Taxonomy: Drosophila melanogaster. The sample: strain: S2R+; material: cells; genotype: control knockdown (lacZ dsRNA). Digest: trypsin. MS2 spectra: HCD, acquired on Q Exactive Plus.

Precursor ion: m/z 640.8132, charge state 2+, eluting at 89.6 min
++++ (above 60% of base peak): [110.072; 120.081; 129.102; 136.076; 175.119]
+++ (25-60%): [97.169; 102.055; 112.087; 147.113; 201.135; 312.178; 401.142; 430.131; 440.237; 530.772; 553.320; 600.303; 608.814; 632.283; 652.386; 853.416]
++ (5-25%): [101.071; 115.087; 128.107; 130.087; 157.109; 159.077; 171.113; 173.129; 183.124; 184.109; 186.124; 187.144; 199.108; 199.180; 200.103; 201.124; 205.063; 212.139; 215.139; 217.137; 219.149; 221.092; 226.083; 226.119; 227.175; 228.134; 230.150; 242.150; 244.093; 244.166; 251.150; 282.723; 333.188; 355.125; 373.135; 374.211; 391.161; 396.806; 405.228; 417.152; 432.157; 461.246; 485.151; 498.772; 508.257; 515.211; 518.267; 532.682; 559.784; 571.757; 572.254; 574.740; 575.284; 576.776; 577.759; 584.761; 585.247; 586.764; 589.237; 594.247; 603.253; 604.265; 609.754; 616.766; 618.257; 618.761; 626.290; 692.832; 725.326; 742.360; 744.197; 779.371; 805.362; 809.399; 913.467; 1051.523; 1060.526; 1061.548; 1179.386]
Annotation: y1 175.119; y2 312.178; y3 440.237; y4 553.320; y5 652.386; y7 913.467; y8 1060.526; y8 2+ 530.772; b2 221.092; y1-H2O 157.109; y8-CH4SO 2+ 498.772; precursor-CH4SO 2+ 608.814; imm(Q) 101.071; imm(H) 110.072; imm(R-NH3) 112.087; imm(F) 120.081; imm(Y) 136.076
Peptide matches:
#1 YGFNM[Oxidation]VIQHR, 99%
PTMs: oxidation on M5
Formula: C57H85N17O15S
Intensity explained: 33%
Organism: Drosophila melanogaster
Measured neutral mass: 1279.612 Da